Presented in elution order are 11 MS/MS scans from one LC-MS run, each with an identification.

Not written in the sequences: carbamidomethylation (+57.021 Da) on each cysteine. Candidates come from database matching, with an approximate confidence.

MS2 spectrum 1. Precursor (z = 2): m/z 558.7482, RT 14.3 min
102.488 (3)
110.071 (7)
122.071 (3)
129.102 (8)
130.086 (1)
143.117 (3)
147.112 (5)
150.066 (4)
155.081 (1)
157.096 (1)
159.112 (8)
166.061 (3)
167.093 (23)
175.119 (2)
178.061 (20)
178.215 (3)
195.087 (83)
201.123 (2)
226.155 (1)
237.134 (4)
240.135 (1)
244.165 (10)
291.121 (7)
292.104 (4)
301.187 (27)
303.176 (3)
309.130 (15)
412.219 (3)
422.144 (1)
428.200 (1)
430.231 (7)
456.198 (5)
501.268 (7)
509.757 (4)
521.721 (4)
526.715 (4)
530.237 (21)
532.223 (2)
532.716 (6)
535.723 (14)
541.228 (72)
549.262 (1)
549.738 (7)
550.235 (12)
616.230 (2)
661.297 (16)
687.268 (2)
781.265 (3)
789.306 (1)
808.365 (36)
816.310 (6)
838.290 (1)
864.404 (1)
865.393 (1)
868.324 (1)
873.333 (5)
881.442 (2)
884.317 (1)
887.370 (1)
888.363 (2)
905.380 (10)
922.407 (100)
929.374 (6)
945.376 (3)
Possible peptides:
1. GHNFCAEGPK (0.99)
Mass error: +0.0 ppm | Backbone bonds with an ion: 9 of 9
Annotation: 147.112: y1 | 244.165: y2 | 301.187: y3 | 430.231: y4 | 501.268: y5 | 661.297: y6 | 808.365: y7 | 922.407: y8 | 530.237: y9++ | 195.087: b2 | 309.130: b3 | 456.198: b4 | 616.230: b5 | 687.268: b6 | 816.310: b7 | 873.333: b8 | 129.102: y1-H2O | 130.086: y1-NH3 | 226.155: y2-H2O | 412.219: y4-H2O | 905.380: y8-NH3 | 521.721: y9-NH3++ | 291.121: b3-H2O | 292.104: b3-NH3 | 167.093: a2 | 428.200: a4 | 549.738: precursor-H2O++ | 550.235: precursor-NH3++ | 155.081: int. GP | 422.144: int. NFC | 110.071: Imm-H

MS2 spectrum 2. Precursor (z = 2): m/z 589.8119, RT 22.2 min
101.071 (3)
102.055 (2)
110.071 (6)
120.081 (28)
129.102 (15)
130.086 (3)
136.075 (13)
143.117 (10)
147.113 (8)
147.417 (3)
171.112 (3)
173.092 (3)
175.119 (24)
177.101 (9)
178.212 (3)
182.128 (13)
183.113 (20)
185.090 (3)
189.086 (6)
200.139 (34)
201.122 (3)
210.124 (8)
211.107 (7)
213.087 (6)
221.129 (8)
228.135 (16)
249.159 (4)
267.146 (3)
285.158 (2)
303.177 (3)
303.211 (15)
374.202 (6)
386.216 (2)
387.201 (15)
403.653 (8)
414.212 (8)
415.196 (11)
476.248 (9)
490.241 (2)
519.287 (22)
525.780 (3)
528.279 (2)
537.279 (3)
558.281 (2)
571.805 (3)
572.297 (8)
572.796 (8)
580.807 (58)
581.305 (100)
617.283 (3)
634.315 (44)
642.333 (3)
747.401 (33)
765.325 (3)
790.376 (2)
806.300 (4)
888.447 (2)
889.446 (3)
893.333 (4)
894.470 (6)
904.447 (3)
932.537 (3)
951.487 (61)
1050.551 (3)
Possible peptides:
1. QVGFIDSEKR (0.99)
Mass error: +0.1 ppm | Backbone bonds with an ion: 8 of 9
Annotation: 175.119: y1 | 303.211: y2 | 519.287: y4 | 634.315: y5 | 747.401: y6 | 374.202: y6++ | 894.470: y7 | 951.487: y8 | 476.248: y8++ | 1050.551: y9 | 525.780: y9++ | 228.135: b2 | 285.158: b3 | 617.283: y5-NH3 | 210.124: b2-H2O | 211.107: b2-NH3 | 267.146: b3-H2O | 414.212: b4-H2O | 415.196: b4-NH3 | 528.279: b5-NH3 | 642.333: b6-H2O | 101.071: a1 | 200.139: a2 | 580.807: precursor-H2O++ | 581.305: precursor-NH3++ | 102.055: Imm-E | 120.081: Imm-F

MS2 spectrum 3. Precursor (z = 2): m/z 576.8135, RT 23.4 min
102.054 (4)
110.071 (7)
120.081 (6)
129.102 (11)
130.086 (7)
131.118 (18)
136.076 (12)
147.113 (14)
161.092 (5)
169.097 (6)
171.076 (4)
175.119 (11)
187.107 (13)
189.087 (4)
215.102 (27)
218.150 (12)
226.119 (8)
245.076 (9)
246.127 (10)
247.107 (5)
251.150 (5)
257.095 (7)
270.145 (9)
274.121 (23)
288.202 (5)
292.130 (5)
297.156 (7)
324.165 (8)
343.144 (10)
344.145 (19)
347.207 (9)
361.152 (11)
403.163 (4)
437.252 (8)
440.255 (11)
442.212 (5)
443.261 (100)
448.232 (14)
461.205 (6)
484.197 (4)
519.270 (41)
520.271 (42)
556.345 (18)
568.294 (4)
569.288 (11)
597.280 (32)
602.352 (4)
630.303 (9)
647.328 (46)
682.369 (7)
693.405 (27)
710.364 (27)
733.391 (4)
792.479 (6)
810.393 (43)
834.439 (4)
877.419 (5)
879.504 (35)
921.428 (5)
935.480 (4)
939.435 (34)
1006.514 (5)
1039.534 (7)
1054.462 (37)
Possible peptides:
1. LCSVHIPQAK (0.99)
Mass error: +0.3 ppm | Backbone bonds with an ion: 8 of 9
Annotation: 147.113: y1 | 218.150: y2 | 443.261: y4 | 556.345: y5 | 693.405: y6 | 347.207: y6++ | 792.479: y7 | 879.504: y8 | 440.255: y8++ | 1039.534: y9 | 520.271: y9++ | 274.121: b2 | 361.152: b3 | 597.280: b5 | 710.364: b6 | 935.480: b8 | 1006.514: b9 | 129.102: y1-H2O | 130.086: y1-NH3 | 343.144: b3-H2O | 442.212: b4-H2O | 246.127: a2 | 569.288: a5 | 682.369: a6 | 568.294: precursor-NH3++ | 169.097: int. SV-H2O | 187.107: int. SV | 226.119: int. PQ | 251.150: int. HI | 297.156: int. PQA | 324.165: int. SVH | 437.252: int. SVHI | 484.197: int. CSVH | 110.071: Imm-H

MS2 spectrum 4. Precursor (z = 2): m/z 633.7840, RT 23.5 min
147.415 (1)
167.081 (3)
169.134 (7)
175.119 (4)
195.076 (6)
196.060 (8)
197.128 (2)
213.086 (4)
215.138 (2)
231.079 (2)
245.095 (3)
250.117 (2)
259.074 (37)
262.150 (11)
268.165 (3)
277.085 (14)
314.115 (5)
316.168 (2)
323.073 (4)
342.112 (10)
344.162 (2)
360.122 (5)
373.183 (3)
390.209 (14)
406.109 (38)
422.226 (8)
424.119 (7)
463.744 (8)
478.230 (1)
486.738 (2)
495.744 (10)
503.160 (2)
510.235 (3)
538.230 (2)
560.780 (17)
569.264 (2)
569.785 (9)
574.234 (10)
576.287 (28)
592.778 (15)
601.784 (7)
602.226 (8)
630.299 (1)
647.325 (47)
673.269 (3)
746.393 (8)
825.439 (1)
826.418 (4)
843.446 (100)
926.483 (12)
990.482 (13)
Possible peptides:
1. EM(+15.99)M(+15.99)PVAWQSR (0.99)
Mass error: +0.1 ppm | Backbone bonds with an ion: 9 of 9
Annotation: 175.119: y1 | 262.150: y2 | 390.209: y3 | 576.287: y4 | 647.325: y5 | 746.393: y6 | 843.446: y7 | 422.226: y7++ | 990.482: y8 | 495.744: y8++ | 569.264: y9++ | 277.085: b2 | 424.119: b3 | 373.183: y3-NH3 | 630.299: y5-NH3 | 825.439: y7-H2O | 826.418: y7-NH3 | 926.483: y8-CH4SO | 463.744: y8-CH4SO++ | 486.738: y8-H2O++ | 213.086: b2-CH4SO | 259.074: b2-H2O | 360.122: b3-CH4SO | 406.109: b3-H2O | 503.160: b4-H2O | 602.226: b5-H2O | 673.269: b6-H2O | 601.784: precursor-CH4SO++ | 169.134: int. PV-CO | 197.128: int. PV | 245.095: int. M(+15.99)P | 268.165: int. PVA | 344.162: int. M(+15.99)PV

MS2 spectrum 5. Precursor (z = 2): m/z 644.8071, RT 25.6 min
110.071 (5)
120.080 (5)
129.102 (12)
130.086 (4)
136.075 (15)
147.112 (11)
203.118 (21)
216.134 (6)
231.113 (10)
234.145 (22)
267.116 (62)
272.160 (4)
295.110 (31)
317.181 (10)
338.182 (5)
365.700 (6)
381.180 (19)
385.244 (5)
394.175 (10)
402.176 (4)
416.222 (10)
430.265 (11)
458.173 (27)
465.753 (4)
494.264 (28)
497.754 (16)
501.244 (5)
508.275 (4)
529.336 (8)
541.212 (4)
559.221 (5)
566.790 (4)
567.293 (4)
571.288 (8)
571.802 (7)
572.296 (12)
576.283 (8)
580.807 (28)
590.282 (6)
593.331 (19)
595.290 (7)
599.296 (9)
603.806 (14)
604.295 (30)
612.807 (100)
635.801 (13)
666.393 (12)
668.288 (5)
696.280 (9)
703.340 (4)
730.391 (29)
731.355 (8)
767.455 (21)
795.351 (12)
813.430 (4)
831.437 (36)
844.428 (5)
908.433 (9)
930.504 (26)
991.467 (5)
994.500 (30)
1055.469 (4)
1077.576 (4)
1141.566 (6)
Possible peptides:
1. M(+15.99)FYTHVLM(+15.99)SK (0.99)
Mass error: +0.4 ppm | Backbone bonds with an ion: 9 of 9
Annotation: 147.112: y1 | 234.145: y2 | 381.180: y3 | 494.264: y4 | 593.331: y5 | 730.391: y6 | 365.700: y6++ | 831.437: y7 | 416.222: y7++ | 994.500: y8 | 497.754: y8++ | 1141.566: y9 | 571.288: y9++ | 295.110: b2 | 458.173: b3 | 559.221: b4 | 696.280: b5 | 795.351: b6 | 908.433: b7 | 1055.469: b8 | 129.102: y1-H2O | 130.086: y1-NH3 | 216.134: y2-H2O | 317.181: y3-CH4SO | 430.265: y4-CH4SO | 529.336: y5-CH4SO | 666.393: y6-CH4SO | 813.430: y7-H2O | 930.504: y8-CH4SO | 465.753: y8-CH4SO++ | 1077.576: y9-CH4SO | 231.113: b2-CH4SO | 394.175: b3-CH4SO | 541.212: b4-H2O | 731.355: b6-CH4SO | 844.428: b7-CH4SO | 991.467: b8-CH4SO | 267.116: a2 | 668.288: a5 | 612.807: precursor-CH4SO++ | 635.801: precursor-H2O++ | 338.182: int. THV | 402.176: int. YTH | 501.244: int. YTHV | 110.071: Imm-H | 120.080: Imm-F | 136.075: Imm-Y

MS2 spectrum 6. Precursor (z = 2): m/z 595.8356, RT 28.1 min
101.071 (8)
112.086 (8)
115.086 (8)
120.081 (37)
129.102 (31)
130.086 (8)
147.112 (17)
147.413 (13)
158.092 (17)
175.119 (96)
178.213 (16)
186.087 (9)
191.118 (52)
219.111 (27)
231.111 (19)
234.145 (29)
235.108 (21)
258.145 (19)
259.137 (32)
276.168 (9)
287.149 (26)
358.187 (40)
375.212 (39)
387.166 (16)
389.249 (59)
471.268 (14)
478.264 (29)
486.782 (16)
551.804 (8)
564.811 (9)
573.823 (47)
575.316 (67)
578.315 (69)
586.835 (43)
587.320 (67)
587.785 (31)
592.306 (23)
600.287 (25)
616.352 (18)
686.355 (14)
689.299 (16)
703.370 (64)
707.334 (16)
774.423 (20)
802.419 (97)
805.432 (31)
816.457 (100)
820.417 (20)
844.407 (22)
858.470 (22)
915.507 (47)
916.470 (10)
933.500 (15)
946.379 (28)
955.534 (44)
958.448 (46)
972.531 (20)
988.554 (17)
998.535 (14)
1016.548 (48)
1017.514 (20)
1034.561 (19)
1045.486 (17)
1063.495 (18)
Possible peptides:
1. AFRLQGELTR (0.99)
Mass error: -0.1 ppm | Backbone bonds with an ion: 7 of 9
Annotation: 175.119: y1 | 276.168: y2 | 389.249: y3 | 575.316: y5 | 703.370: y6 | 816.457: y7 | 486.782: y8++ | 219.111: b2 | 375.212: b3 | 616.352: b5 | 802.419: b7 | 915.507: b8 | 1016.548: b9 | 158.092: y1-NH3 | 259.137: y2-NH3 | 686.355: y6-NH3 | 955.534: y8-NH3 | 478.264: y8-NH3++ | 551.804: y9-NH3++ | 358.187: b3-NH3 | 471.268: b4-NH3 | 998.535: b9-H2O | 191.118: a2 | 774.423: a7 | 988.554: a9 | 586.835: precursor-H2O++ | 587.320: precursor-NH3++ | 186.087: int. QG | 101.071: Imm-Q | 112.086: Imm-R-NH3 | 120.081: Imm-F

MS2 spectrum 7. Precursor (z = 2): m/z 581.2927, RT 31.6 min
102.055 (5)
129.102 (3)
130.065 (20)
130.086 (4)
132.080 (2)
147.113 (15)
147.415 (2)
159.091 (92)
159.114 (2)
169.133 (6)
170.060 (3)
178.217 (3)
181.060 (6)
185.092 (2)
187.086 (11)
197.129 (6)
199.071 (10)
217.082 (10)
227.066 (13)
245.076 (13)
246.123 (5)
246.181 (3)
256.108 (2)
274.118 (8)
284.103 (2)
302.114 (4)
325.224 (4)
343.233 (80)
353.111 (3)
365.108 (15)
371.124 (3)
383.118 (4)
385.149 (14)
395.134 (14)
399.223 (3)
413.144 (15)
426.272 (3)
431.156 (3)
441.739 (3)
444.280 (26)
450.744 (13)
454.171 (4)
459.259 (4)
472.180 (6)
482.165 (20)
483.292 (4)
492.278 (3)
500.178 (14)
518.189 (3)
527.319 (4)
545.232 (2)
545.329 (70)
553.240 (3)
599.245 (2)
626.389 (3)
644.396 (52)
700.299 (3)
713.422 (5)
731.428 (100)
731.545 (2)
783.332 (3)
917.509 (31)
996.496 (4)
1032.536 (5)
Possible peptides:
1. EDWSVTTPVK (0.99)
Mass error: -0.4 ppm | Backbone bonds with an ion: 9 of 9
Annotation: 147.113: y1 | 246.181: y2 | 343.233: y3 | 444.280: y4 | 545.329: y5 | 644.396: y6 | 731.428: y7 | 917.509: y8 | 459.259: y8++ | 1032.536: y9 | 245.076: b2 | 431.156: b3 | 518.189: b4 | 129.102: y1-H2O | 130.086: y1-NH3 | 325.224: y3-H2O | 426.272: y4-H2O | 527.319: y5-H2O | 626.389: y6-H2O | 713.422: y7-H2O | 450.744: y8-NH3++ | 227.066: b2-H2O | 413.144: b3-H2O | 500.178: b4-H2O | 599.245: b5-H2O | 700.299: b6-H2O | 102.055: a1 | 217.082: a2 | 169.133: int. PV-CO | 197.129: int. PV | 246.123: int. WS-CO | 256.108: int. WS-H2O | 274.118: int. WS | 302.114: int. DW | 399.223: int. VTTP | 159.091: Imm-W

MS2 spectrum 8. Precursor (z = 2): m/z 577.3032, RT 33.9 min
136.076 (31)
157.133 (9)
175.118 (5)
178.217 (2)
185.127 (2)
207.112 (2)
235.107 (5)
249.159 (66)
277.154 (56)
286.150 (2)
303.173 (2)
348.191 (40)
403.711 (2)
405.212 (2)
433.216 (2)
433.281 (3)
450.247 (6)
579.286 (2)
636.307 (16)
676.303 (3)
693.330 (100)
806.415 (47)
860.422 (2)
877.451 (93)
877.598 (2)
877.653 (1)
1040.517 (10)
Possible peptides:
1. LYAIGGEFQR (0.99)
Mass error: -0.8 ppm | Backbone bonds with an ion: 9 of 9
Annotation: 175.118: y1 | 303.173: y2 | 450.247: y3 | 579.286: y4 | 636.307: y5 | 693.330: y6 | 806.415: y7 | 403.711: y7++ | 877.451: y8 | 1040.517: y9 | 277.154: b2 | 348.191: b3 | 286.150: y2-NH3 | 433.216: y3-NH3 | 676.303: y6-NH3 | 860.422: y8-NH3 | 249.159: a2 | 157.133: int. AI-CO | 185.127: int. AI | 207.112: int. YA-CO | 235.107: int. YA | 405.212: int. YAIG | 136.076: Imm-Y

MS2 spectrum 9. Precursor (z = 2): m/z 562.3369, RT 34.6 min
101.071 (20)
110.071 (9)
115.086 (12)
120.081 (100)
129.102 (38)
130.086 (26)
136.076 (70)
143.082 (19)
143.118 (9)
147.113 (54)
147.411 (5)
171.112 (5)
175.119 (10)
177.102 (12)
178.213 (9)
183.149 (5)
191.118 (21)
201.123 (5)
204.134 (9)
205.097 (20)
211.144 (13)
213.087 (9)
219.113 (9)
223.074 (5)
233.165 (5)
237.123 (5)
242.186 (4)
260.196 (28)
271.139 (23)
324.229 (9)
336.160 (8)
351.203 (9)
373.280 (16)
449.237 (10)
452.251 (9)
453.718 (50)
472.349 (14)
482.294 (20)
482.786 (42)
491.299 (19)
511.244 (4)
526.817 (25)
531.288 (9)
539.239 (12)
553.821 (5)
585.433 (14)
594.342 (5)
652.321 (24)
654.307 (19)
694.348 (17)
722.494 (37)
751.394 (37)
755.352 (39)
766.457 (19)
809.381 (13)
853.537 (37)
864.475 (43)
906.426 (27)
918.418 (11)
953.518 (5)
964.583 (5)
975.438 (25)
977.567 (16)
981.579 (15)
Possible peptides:
1. AAQMHLVLLK (0.99)
Mass error: +0.8 ppm | Backbone bonds with an ion: 9 of 9
Annotation: 147.113: y1 | 260.196: y2 | 373.280: y3 | 472.349: y4 | 585.433: y5 | 722.494: y6 | 853.537: y7 | 981.579: y8 | 491.299: y8++ | 526.817: y9++ | 143.082: b2 | 271.139: b3 | 539.239: b5 | 652.321: b6 | 751.394: b7 | 864.475: b8 | 977.567: b9 | 129.102: y1-H2O | 130.086: y1-NH3 | 242.186: y2-H2O | 482.786: y8-NH3++ | 115.086: a2 | 511.244: a5 | 553.821: precursor-NH3++ | 101.071: Imm-Q | 110.071: Imm-H

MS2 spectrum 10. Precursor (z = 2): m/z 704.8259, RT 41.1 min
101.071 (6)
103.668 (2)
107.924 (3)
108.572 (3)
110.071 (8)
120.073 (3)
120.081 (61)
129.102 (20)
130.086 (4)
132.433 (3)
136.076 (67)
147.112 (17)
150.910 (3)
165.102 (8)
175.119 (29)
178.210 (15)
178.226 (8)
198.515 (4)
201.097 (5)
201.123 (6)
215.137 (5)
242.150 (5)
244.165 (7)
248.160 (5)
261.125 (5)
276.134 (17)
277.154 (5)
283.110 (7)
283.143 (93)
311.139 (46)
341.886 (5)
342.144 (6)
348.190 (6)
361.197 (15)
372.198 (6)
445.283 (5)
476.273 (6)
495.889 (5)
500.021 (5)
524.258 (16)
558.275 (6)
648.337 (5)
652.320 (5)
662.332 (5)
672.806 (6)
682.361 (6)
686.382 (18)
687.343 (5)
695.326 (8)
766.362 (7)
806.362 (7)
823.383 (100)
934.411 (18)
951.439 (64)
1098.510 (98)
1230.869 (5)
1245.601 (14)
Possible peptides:
1. YFFQGNQYWR (0.99)
Mass error: +0.9 ppm | Backbone bonds with an ion: 8 of 9
Annotation: 175.119: y1 | 361.197: y2 | 524.258: y3 | 652.320: y4 | 766.362: y5 | 823.383: y6 | 951.439: y7 | 1098.510: y8 | 311.139: b2 | 806.362: y6-NH3 | 934.411: y7-NH3 | 283.143: a2 | 276.134: int. FQ | 101.071: Imm-Q | 120.081: Imm-F | 136.076: Imm-Y

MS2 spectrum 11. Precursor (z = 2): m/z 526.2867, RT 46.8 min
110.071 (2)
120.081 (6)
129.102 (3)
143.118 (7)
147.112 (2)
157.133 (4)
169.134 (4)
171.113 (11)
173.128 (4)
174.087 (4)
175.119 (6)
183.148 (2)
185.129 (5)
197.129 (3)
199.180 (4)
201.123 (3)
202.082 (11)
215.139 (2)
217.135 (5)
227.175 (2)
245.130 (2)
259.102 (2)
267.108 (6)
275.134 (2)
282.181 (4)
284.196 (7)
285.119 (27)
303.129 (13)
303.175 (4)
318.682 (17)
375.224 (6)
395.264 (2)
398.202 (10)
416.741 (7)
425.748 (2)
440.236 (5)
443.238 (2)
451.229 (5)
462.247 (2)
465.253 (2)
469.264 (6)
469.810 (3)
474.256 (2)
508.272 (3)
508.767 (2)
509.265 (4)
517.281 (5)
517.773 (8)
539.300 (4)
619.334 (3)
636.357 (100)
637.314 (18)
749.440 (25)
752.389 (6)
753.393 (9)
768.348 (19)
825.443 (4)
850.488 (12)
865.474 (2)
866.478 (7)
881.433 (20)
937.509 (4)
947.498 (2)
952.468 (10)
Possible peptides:
1. NSTLPVHQR (0.99)
Mass error: +1.7 ppm | Backbone bonds with an ion: 8 of 8
Annotation: 175.119: y1 | 303.175: y2 | 440.236: y3 | 539.300: y4 | 636.357: y5 | 318.682: y5++ | 749.440: y6 | 375.224: y6++ | 850.488: y7 | 425.748: y7++ | 469.264: y8++ | 202.082: b2 | 303.129: b3 | 619.334: y5-NH3 | 416.741: y7-H2O++ | 285.119: b3-H2O | 398.202: b4-H2O | 174.087: a2 | 275.134: a3 | 517.281: precursor-H2O++ | 517.773: precursor-NH3++ | 169.134: int. PV-CO | 197.129: int. PV | 215.139: int. TL | 462.247: int. PVHQ | 110.071: Imm-H

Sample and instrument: Conditions of this sample: run type: standard; material: synthetic tryptic peptide pool. Fragment spectra were generated by HCD and measured on Orbitrap Fusion ETD. The sample consists of synthetic peptides.